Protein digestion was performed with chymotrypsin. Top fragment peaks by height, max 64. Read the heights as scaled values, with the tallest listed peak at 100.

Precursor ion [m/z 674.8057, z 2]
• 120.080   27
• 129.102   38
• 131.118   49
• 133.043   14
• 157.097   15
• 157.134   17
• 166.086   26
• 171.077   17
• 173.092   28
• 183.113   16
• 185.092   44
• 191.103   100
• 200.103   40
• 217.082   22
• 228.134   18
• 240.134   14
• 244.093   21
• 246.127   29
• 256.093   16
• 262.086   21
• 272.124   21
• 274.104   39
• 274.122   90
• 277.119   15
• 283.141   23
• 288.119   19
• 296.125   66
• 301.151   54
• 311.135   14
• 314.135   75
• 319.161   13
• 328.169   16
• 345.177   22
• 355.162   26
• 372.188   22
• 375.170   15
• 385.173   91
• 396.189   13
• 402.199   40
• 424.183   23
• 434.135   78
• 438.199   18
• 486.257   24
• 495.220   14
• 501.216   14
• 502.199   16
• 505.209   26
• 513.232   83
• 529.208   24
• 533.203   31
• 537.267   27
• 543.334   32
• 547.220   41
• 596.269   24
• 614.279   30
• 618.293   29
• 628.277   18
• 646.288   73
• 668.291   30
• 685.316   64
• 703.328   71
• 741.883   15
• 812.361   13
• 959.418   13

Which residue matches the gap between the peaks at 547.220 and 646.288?
The residue matching the gap of 99.068 is valine (V), residue mass 99.068.

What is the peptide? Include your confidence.
#1 LC(cam)TGDVPSEAQTA: 0.99

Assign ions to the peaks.
191.103: y2+; 385.173: internal PSEA; 274.122: b2+; 513.232: internal PSEAQ; 434.135: internal C(cam)TGD; 314.135: internal PSE; 646.288: b6+; 703.328: y7+; 296.125: internal PSE-H2O; 685.316: y7-H2O+; 301.151: y3-H2O+; 547.220: b5+; 274.104: internal TGD; 614.279: internal PSEAQT; 618.293: a6+; 246.127: a2+; 173.092: y2-H2O+; 529.208: b5-H2O+; 372.188: y4-H2O+; 272.124: internal GDV; 288.119: internal SEA; 628.277: b6-H2O+; 256.093: internal TGD-H2O; 375.170: b3+; 133.043: imm. C(cam); 959.418: b9+; 319.161: y3+; 812.361: b8-H2O+

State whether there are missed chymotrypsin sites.
1: after L1.

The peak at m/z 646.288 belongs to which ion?
Identity of m/z 646.288: b6+ - the first 6 residues (LCTGDV), charge 1+.

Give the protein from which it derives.
Probable citrate synthase, mitochondrial (cts-1, P34575), residues 125 to 137.